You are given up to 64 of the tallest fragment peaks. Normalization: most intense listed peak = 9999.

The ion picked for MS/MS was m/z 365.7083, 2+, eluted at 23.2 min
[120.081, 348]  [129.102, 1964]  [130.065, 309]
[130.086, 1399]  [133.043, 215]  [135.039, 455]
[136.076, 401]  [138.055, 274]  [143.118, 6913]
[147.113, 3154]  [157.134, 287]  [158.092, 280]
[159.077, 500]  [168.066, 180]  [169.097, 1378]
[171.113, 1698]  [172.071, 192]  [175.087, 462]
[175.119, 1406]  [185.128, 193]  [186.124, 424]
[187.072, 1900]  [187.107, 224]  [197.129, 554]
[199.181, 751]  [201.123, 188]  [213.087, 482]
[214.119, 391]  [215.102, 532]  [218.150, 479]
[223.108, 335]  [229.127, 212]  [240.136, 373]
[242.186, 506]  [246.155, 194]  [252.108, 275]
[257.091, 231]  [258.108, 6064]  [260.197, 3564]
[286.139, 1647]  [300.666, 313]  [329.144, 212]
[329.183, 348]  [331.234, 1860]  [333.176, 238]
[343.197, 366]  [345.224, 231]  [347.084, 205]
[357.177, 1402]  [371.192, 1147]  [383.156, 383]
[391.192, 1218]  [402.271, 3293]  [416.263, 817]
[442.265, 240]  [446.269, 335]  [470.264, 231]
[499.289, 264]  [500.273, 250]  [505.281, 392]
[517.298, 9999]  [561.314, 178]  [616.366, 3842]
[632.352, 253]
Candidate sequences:
1) (+43.01)-AVDAALK	fairly confident, 85%
Modified residues: carbamylation on the N-terminus | Elemental formula: C31H55N9O11 | Theoretical neutral mass: 729.4021 Da | Error: -0.1 ppm | Cleavages seen: 6 of 6 | Source protein: Kininogen-1 (KNG1, P01042) | Residues: 36-42 | Precursor neutral mass: 729.402 Da | Residues the ladder does not order: none
Assignments:
129.102	y1-H2O
130.086	y1-NH3
147.113	y1
157.134	int(AL-CO)
159.077	int(DA-CO)
185.128	int(AL)
186.124	a2
187.072	int(DA)
187.107	int(VD-CO)
214.119	b2
215.102	int(VD)
242.186	y2-H2O
258.108	int(DAA)
260.197	y2
286.139	int(VDA)
329.144	b3
331.234	y3
357.177	int(VDAA)
371.192	int(DAAL)
402.271	y4
499.289	y5-H2O
500.273	y5-NH3
517.298	y5
616.366	y6

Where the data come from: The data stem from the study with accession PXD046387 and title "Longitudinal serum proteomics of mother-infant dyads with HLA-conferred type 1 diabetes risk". The material is from Homo sapiens. Proteins were cut into peptides with trypsin. Mass spectrometer: Q Exactive HF. Fragmentation method: HCD.